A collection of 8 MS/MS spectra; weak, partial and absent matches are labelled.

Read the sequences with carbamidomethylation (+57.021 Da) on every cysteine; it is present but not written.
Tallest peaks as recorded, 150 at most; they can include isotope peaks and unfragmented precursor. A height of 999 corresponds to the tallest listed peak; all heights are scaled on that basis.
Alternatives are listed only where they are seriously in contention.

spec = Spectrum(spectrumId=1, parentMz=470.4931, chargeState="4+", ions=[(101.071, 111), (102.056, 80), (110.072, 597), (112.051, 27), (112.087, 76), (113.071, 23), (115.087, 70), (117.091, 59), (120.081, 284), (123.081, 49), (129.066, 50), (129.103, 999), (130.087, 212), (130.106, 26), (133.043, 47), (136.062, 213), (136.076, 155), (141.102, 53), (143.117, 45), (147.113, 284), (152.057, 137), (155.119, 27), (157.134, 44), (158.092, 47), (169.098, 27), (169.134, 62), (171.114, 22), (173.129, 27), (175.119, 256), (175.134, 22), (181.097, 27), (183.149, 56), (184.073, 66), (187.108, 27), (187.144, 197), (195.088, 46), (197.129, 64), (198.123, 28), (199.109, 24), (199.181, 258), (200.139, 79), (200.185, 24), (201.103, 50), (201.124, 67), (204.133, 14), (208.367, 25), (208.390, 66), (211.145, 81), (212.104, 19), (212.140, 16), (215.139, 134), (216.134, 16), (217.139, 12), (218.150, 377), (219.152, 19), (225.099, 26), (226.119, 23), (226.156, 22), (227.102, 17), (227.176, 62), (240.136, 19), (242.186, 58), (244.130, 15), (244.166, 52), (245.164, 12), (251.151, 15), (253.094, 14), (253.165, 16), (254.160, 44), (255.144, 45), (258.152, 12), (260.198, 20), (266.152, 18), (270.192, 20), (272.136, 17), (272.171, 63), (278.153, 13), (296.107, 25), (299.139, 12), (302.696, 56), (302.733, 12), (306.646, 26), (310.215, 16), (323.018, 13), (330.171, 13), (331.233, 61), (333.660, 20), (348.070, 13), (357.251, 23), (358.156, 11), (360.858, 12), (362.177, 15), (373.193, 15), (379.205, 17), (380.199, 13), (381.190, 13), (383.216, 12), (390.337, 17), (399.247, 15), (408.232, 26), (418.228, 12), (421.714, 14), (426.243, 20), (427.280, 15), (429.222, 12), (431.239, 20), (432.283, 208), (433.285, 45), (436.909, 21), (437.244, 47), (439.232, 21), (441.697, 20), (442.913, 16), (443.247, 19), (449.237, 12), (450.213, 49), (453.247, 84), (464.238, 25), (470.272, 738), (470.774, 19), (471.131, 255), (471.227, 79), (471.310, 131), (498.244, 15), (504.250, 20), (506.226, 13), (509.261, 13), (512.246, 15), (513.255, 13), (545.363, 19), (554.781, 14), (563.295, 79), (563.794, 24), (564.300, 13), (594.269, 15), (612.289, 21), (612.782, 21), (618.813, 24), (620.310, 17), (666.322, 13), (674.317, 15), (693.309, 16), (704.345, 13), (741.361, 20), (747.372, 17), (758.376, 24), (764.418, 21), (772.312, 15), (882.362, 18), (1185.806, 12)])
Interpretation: IIKSKDHGS(+79.97)CQITIAK
Confidence: 50%
Other possibilities: IIKS(+79.97)KDHGSCQITIAK [35%]
Too few site-determining ions to place the modification firmly.
Interpreted peaks, assuming the first: 147.113 y1; 218.150 y2; 331.233 y3; 432.283 y4; 545.363 y5; 227.176 b2; 129.103 y1-H2O; 130.087 y1-NH3; 200.139 y2-H2O; 201.124 y2-NH3; 408.232 y7-H2O++; 169.134 b3-H2O++; 554.781 b10-H3PO4++; 618.813 b11-H3PO4++; 199.181 a2; 381.190 KDH internal; 101.071 immonium Q; 110.072 immonium H; 133.043 immonium C(cam); 130.106 y1-H2O M+1; 200.185 a2 M+1; 219.152 y2 M+1; 433.285 y4 M+1

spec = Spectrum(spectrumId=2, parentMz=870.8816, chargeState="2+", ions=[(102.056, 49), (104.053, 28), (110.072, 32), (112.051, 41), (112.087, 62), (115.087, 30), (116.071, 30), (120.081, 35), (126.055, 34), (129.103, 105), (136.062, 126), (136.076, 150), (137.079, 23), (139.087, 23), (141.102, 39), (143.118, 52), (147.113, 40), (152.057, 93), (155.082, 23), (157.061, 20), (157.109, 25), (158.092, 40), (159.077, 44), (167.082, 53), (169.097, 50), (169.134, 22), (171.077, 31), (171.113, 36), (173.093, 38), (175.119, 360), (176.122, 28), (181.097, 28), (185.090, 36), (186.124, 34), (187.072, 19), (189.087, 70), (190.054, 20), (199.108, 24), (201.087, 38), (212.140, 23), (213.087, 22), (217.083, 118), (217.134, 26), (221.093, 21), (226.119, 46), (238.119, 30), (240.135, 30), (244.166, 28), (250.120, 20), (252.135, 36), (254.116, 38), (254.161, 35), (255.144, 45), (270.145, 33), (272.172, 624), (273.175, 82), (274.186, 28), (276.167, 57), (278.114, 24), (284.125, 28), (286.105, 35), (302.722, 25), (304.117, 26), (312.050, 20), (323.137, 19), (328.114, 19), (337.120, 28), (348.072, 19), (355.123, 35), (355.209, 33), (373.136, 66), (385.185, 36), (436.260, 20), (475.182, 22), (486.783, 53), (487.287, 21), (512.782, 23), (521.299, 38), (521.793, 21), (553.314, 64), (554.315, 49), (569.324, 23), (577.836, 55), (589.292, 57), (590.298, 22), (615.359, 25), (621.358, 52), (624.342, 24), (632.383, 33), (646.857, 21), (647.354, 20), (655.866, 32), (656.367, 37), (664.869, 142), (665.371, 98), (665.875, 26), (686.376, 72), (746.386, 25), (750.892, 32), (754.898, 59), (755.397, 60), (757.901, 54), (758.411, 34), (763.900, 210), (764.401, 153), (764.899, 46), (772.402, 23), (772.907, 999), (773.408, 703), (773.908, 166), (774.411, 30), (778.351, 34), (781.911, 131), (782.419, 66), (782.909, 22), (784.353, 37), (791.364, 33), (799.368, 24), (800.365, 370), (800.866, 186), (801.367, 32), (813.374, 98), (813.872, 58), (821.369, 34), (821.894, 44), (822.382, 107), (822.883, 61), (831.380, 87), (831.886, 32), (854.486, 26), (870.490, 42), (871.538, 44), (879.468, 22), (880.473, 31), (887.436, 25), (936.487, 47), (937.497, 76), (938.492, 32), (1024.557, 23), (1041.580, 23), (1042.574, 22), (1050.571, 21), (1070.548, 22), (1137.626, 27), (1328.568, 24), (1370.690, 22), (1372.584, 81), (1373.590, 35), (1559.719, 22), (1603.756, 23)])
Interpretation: SESS(+79.97)LSTGS(+79.97)LSTIRR
Confidence: 30%
Other possibilities: SESSLS(+79.97)TGS(+79.97)LSTIRR [25%]; SESS(+79.97)LST(+79.97)GSLSTIRR [10%]; SESSLS(+79.97)T(+79.97)GSLSTIRR [10%]
Too few site-determining ions to place the modification firmly.
Interpreted peaks, assuming the first: 175.119 y1; 632.383 y5; 1070.548 y9; 217.083 b2; 304.117 b3; 157.109 y1-H2O; 158.092 y1-NH3; 615.359 y5-NH3; 436.260 y8-H3PO4++; 486.783 y9-H3PO4++; 286.105 b3-H2O; 373.136 b4-H3PO4; 189.087 a2; 821.894 precursor-H3PO4++; 102.056 immonium E; 112.087 immonium R-NH3; 176.122 y1 M+1; 487.287 y9-H3PO4++ M+1

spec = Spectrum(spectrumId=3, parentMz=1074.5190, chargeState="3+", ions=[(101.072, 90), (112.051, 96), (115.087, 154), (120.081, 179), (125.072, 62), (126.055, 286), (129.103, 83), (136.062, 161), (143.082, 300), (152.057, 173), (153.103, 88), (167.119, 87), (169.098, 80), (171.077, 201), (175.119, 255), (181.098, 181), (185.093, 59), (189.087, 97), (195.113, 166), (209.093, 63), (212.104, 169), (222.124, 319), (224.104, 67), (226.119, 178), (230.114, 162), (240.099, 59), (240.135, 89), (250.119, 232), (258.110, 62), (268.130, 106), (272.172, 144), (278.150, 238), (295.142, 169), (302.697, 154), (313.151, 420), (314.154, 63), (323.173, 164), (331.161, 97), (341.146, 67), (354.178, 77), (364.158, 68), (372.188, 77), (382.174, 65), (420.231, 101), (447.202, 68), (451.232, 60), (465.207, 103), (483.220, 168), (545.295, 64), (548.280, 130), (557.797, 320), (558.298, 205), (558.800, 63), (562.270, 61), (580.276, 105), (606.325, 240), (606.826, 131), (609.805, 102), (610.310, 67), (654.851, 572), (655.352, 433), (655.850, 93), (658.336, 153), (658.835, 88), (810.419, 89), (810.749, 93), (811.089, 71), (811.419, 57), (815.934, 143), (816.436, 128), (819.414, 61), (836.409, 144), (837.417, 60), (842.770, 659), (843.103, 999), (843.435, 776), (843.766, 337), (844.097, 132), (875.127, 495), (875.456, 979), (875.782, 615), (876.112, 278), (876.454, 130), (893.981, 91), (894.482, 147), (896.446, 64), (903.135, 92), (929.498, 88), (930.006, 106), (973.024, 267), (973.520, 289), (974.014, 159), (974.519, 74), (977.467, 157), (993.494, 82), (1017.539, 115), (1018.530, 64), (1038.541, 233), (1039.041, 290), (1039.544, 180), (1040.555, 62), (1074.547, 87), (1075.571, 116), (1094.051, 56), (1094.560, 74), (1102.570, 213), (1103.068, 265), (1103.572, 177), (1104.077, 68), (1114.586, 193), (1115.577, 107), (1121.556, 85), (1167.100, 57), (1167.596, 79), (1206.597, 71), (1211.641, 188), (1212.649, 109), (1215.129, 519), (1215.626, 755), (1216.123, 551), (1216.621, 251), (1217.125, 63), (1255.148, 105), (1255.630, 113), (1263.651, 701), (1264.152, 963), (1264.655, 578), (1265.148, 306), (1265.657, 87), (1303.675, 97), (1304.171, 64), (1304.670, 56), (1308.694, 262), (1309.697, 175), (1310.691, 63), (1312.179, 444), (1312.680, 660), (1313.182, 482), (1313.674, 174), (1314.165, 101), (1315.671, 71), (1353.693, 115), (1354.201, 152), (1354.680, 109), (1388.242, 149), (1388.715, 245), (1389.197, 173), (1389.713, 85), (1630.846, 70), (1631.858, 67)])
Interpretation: AASTST(+79.97)PPPQQMSARPPQPPPPTTAVSASQR
Confidence: 95%
Other possibilities: none found
Interpreted peaks: 175.119 y1; 548.280 y5; 1017.539 y10; 1114.586 y11; 557.797 y11++; 1211.641 y12; 606.325 y12++; 1308.694 y13; 654.851 y13++; 1630.846 y16; 815.934 y16++; 893.981 y17++; 929.498 y18++; 973.024 y19++; 1038.541 y20++; 1102.570 y21++; 1215.129 y23++; 1263.651 y24++; 1312.179 y25++; 143.082 b2; 230.114 b3; 331.161 b4; 222.124 y4-H2O++; 1094.051 y21-NH3++; 1255.148 y24-NH3++; 1303.675 y25-NH3++; 1353.693 y26-H3PO4++; 125.072 b2-H2O; 212.104 b3-H2O; 313.151 b4-H2O; 115.087 a2; 167.119 PP-CO internal; 171.077 ST-H2O internal; 189.087 ST internal; 195.113 PP internal; 226.119 PQ internal; 323.173 PPQ internal; 354.178 PQQ internal; 451.232 PPQQ internal; 101.072 immonium Q; 314.154 b4-H2O M+1; 558.298 y11++ M+1; 558.800 y11++ M+2; 606.826 y12++ M+1; 655.352 y13++ M+1; 655.850 y13++ M+2; 816.436 y16++ M+1; 894.482 y17++ M+1; 930.006 y18++ M+1; 973.520 y19++ M+1; 974.014 y19++ M+2; 974.519 y19++ M+3; 1039.041 y20++ M+1; 1039.544 y20++ M+2; 1094.560 y21-NH3++ M+1; 1103.068 y21++ M+1; 1103.572 y21++ M+2; 1104.077 y21++ M+3; 1212.649 y12 M+1; 1215.626 y23++ M+1; 1216.123 y23++ M+2; 1216.621 y23++ M+3; 1264.152 y24++ M+1; 1264.655 y24++ M+2; 1265.148 y24++ M+3; 1304.171 y25-NH3++ M+1; 1304.670 y25-NH3++ M+2; 1309.697 y13 M+1; 1310.691 y13 M+2; 1312.680 y25++ M+1; 1313.182 y25++ M+2; 1313.674 y25++ M+3; 1354.201 y26-H3PO4++ M+1; 1631.858 y16 M+1

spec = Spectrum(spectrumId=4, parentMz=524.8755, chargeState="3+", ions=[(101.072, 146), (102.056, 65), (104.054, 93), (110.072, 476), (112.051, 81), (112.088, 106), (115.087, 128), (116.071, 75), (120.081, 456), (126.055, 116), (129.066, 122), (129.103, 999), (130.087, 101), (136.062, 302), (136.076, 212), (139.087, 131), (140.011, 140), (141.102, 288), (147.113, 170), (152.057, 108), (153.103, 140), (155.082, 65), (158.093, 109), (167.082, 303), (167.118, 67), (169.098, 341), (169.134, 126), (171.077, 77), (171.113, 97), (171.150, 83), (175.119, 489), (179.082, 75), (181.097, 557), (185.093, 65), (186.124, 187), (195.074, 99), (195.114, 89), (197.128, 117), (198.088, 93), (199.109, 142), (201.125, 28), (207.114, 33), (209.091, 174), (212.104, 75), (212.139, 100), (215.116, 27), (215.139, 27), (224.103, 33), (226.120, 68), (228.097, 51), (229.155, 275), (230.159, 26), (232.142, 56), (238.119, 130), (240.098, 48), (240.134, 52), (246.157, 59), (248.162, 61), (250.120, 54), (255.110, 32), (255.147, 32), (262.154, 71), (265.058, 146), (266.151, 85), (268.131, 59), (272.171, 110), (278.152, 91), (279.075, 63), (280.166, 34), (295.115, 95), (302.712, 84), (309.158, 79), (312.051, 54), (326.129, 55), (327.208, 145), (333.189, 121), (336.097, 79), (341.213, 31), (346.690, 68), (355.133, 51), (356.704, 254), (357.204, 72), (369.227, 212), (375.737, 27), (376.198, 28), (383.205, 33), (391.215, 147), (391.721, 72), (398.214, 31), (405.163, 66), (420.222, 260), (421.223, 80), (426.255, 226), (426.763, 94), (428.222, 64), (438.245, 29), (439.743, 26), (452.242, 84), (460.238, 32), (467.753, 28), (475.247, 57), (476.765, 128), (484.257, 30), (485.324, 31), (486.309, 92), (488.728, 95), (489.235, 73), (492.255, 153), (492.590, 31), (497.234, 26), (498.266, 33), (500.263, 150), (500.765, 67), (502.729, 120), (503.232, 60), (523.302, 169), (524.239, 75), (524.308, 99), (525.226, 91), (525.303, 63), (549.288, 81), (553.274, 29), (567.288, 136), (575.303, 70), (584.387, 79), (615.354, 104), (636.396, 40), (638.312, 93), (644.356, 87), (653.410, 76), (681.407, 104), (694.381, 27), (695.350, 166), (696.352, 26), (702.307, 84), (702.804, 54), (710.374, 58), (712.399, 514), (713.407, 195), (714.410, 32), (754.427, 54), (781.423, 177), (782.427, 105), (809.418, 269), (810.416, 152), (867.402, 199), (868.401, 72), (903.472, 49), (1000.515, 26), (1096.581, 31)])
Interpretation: AGS(+79.97)EGSHGDGAFSTGR
Confidence: 75%
Other possibilities: AGSEGS(+79.97)HGDGAFSTGR [25%]
Too few site-determining ions to place the modification firmly.
Interpreted peaks, assuming the first: 175.119 y1; 232.142 y2; 333.189 y3; 420.222 y4; 567.288 y5; 695.350 y7; 867.402 y9; 502.729 y10++; 129.066 b2; 158.093 y1-NH3; 215.116 y2-NH3; 549.288 y5-H2O; 702.307 y15-H3PO4++; 198.088 b3-H3PO4; 101.072 a2; 102.056 immonium E; 110.072 immonium H; 112.088 immonium R-NH3; 120.081 immonium F; 421.223 y4 M+1; 503.232 y10++ M+1; 696.352 y7 M+1; 702.804 y15-H3PO4++ M+1; 868.401 y9 M+1

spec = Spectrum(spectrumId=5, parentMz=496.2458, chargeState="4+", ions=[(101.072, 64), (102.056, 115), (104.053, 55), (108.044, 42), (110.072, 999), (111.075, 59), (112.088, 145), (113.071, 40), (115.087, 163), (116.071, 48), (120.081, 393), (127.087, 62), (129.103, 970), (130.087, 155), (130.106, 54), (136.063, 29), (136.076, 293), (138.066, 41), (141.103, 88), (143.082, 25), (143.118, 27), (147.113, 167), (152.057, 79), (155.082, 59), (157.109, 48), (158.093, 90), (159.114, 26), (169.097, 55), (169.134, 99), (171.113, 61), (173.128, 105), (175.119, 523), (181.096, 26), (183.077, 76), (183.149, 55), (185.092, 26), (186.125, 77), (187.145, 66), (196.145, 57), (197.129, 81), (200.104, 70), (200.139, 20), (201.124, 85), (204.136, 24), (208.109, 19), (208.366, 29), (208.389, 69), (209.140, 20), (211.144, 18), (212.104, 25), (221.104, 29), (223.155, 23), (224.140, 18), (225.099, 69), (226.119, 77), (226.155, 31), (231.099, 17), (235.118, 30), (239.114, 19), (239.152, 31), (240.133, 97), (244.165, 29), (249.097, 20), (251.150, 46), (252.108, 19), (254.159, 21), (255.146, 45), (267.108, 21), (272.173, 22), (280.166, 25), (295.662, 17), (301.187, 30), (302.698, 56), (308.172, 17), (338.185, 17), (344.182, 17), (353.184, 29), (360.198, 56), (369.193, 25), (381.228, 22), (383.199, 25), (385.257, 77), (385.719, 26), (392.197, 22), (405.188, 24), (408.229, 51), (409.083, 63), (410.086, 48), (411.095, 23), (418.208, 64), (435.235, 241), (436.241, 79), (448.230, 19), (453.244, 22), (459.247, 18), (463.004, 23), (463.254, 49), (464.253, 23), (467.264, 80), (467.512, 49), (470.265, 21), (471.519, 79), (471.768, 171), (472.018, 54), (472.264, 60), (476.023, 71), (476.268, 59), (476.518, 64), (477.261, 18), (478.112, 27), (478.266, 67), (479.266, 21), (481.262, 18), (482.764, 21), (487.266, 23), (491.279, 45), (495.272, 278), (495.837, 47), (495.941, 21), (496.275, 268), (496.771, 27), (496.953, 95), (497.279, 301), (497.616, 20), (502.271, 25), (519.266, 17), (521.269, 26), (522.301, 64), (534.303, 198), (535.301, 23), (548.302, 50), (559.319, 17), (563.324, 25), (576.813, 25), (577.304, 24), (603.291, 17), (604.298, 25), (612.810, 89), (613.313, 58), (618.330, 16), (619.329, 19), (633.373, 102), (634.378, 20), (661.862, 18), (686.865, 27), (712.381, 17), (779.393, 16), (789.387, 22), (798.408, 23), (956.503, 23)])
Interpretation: AQKPSHT(+79.97)PVGEHVVPYR
Confidence: 85%
Other possibilities: AQKPS(+79.97)HTPVGEHVVPYR [10%]
Too few site-determining ions to place the modification firmly.
Interpreted peaks, assuming the first: 175.119 y1; 338.185 y2; 435.235 y3; 534.303 y4; 633.373 y5; 385.719 y6++; 956.503 y8; 576.813 y10++; 200.104 b2; 603.291 b16+++; 157.109 y1-H2O; 158.093 y1-NH3; 418.208 y3-NH3; 618.330 y11-H3PO4++; 686.865 y12-H3PO4++; 183.077 b2-NH3; 408.229 b4-NH3; 101.072 immonium Q; 102.056 immonium E; 110.072 immonium H; 112.088 immonium R-NH3; 136.076 immonium Y; 111.075 immonium H M+1; 436.241 y3 M+1; 634.378 y5 M+1

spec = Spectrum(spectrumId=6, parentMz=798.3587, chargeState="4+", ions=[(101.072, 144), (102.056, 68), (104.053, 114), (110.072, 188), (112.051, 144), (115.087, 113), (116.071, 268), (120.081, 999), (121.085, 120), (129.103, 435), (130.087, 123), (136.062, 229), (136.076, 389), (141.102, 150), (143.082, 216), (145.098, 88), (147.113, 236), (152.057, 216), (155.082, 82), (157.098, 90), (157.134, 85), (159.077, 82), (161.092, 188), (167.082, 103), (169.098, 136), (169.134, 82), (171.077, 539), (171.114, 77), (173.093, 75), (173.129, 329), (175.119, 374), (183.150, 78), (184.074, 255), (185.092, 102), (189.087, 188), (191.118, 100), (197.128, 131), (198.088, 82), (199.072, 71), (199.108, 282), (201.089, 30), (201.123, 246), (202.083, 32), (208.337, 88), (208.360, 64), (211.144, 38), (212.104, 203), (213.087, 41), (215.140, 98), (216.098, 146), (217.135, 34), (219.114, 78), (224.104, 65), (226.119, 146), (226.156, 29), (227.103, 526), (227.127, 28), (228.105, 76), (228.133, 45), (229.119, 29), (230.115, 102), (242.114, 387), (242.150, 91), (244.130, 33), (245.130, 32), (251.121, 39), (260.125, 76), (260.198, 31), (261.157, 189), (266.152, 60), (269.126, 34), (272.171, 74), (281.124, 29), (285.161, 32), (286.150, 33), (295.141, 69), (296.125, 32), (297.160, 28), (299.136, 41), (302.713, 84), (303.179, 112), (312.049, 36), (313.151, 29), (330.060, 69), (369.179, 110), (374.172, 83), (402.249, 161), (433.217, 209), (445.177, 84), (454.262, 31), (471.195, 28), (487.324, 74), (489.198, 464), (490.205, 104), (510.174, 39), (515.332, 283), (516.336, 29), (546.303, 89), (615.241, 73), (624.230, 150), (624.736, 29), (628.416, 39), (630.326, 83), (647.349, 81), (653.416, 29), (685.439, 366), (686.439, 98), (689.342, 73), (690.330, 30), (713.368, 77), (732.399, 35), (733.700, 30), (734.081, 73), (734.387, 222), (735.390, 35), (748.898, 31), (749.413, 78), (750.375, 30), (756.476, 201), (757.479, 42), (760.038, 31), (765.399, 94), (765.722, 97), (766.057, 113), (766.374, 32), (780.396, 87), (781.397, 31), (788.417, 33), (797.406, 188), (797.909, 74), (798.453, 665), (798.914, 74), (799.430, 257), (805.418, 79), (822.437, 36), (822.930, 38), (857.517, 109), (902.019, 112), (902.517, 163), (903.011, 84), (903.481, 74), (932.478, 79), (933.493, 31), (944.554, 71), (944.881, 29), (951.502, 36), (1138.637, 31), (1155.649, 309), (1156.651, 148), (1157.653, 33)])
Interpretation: QTTMMS(+79.97)NASDDTAIPEFDPNSTAGILVQR
Confidence: 55%
Other possibilities: QTTMMSNAS(+79.97)DDTAIPEFDPNSTAGILVQR [20%]; QTT(+79.97)MMSNASDDTAIPEFDPNSTAGILVQR [10%]; QTTMMSNASDDT(+79.97)AIPEFDPNSTAGILVQR [10%]
Too few site-determining ions to place the modification firmly.
Interpreted peaks, assuming the first: 175.119 y1; 303.179 y2; 402.249 y3; 515.332 y4; 628.416 y5; 685.439 y6; 756.476 y7; 857.517 y8; 944.554 y9; 1155.649 y11; 822.437 y15++; 230.115 b2; 286.150 y2-NH3; 1138.637 y11-NH3; 212.104 b2-H2O; 213.087 b2-NH3; 313.151 b3-H2O; 445.177 b4-NH3; 101.072 a1; 242.114 STA-H2O internal; 242.150 AGI internal; 260.125 STA internal; 281.124 PNS-H2O internal; 299.136 PNS internal; 374.172 PEF internal; 489.198 PEFD internal; 102.056 immonium E; 104.053 immonium M; 120.081 immonium F; 121.085 immonium F M+1; 490.205 PEFD internal M+1; 516.336 y4 M+1; 686.439 y6 M+1; 757.479 y7 M+1; 1156.651 y11 M+1; 1157.653 y11 M+2

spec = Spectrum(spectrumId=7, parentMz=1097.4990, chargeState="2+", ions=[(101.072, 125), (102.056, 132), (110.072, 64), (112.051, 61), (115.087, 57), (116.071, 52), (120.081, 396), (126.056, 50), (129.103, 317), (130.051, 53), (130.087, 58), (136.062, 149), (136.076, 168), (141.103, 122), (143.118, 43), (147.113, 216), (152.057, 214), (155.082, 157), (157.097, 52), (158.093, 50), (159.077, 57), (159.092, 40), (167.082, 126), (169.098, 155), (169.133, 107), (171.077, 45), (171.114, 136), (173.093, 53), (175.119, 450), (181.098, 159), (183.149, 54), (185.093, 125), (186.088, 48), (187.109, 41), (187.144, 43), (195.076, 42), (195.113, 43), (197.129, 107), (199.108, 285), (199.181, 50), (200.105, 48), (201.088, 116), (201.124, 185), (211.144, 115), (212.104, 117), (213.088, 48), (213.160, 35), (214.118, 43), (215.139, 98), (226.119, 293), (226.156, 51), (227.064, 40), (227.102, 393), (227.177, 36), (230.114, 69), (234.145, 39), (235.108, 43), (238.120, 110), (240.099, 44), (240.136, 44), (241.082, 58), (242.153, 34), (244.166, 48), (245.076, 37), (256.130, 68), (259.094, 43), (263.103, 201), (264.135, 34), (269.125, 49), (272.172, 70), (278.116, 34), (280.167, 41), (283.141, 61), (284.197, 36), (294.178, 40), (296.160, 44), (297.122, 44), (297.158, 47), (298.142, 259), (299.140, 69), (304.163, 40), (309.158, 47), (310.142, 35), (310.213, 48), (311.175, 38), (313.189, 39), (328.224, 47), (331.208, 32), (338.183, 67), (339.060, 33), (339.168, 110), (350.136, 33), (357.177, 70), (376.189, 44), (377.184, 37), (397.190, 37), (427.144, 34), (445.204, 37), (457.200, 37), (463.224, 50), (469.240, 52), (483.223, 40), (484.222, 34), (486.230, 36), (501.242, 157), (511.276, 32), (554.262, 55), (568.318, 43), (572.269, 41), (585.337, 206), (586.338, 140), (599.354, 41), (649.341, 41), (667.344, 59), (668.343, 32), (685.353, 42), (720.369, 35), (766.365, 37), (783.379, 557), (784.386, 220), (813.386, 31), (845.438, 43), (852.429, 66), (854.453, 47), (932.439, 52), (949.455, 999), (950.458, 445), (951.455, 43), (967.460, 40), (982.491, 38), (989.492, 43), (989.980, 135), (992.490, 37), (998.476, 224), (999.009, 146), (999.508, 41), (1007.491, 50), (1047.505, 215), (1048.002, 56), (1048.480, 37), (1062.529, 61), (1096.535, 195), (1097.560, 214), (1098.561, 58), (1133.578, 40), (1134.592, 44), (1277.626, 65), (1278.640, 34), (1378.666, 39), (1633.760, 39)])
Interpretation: FDLSPTGTGSALPS(+79.97)PGQYYR
Confidence: 99%
Other possibilities: none found
Interpreted peaks: 175.119 y1; 338.183 y2; 501.242 y3; 783.379 y6; 263.103 b2; 376.189 b3; 463.224 b4; 158.093 y1-NH3; 949.455 y8-H3PO4; 1062.529 y9-H3PO4; 1133.578 y10-H3PO4; 1277.626 y12-H3PO4; 1378.666 y13-H3PO4; 445.204 b4-H2O; 235.108 a2; 238.120 PTG-H2O internal; 256.130 PTG internal; 283.141 PGQ internal; 357.177 PTGT internal; 101.072 immonium Q; 120.081 immonium F; 136.076 immonium Y; 784.386 y6 M+1; 950.458 y8-H3PO4 M+1; 951.455 y8-H3PO4 M+2; 1278.640 y12-H3PO4 M+1

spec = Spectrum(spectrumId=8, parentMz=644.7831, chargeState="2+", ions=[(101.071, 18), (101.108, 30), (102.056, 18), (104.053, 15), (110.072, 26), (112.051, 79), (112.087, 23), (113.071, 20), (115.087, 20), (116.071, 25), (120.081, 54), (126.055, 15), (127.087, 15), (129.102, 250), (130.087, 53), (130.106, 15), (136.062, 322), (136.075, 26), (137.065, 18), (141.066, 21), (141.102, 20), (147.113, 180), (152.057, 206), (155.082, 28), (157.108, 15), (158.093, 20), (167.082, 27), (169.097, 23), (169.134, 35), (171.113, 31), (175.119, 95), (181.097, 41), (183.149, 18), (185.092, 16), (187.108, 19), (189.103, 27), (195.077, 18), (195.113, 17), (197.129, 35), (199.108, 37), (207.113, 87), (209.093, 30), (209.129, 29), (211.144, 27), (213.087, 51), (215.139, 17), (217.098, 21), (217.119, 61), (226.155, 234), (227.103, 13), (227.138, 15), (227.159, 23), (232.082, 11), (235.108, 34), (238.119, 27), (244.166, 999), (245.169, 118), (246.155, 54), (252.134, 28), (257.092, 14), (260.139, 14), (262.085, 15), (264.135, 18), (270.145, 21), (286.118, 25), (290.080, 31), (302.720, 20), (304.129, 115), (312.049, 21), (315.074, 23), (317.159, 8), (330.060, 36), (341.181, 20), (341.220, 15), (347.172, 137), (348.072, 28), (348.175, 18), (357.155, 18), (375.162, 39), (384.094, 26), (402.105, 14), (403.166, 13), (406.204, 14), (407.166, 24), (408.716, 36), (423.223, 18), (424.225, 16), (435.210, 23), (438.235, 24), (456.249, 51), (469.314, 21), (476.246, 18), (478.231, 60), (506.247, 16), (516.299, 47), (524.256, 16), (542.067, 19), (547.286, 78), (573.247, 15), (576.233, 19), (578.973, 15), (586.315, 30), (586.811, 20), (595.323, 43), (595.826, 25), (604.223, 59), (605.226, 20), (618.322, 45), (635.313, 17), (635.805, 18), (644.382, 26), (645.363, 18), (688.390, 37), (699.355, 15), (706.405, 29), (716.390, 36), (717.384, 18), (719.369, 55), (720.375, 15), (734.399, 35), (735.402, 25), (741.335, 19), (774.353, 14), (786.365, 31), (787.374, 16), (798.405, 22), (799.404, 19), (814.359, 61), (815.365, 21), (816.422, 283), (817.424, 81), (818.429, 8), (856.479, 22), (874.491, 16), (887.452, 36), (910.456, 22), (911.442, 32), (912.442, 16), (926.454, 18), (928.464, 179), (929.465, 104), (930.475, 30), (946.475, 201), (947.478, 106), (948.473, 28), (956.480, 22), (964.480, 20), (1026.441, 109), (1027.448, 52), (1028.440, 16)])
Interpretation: SFS(+79.97)APTAATEAR
Confidence: 65%
Other possibilities: S(+79.97)FSAPTAATEAR [30%]
Too few site-determining ions to place the modification firmly.
Interpreted peaks, assuming the first: 175.119 y1; 246.155 y2; 476.246 y4; 547.286 y5; 618.322 y6; 719.369 y7; 816.422 y8; 408.716 y8++; 887.452 y9; 235.108 b2; 402.105 b3; 157.108 y1-H2O; 158.093 y1-NH3; 798.405 y8-H2O; 956.480 y10-H3PO4; 217.098 b2-H2O; 304.129 b3-H3PO4; 384.094 b3-H2O; 375.162 b4-H3PO4; 207.113 a2; 102.056 immonium E; 112.087 immonium R-NH3; 120.081 immonium F; 720.375 y7 M+1; 799.404 y8-H2O M+1; 817.424 y8 M+1; 818.429 y8 M+2

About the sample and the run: Sample source (organism): Neurospora crassa. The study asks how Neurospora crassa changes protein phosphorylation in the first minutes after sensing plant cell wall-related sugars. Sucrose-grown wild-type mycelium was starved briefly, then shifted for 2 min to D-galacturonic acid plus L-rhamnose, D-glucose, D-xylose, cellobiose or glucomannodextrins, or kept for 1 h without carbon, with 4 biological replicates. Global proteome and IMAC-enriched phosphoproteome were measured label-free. Digestion protease: trypsin. Instrument: Q Exactive.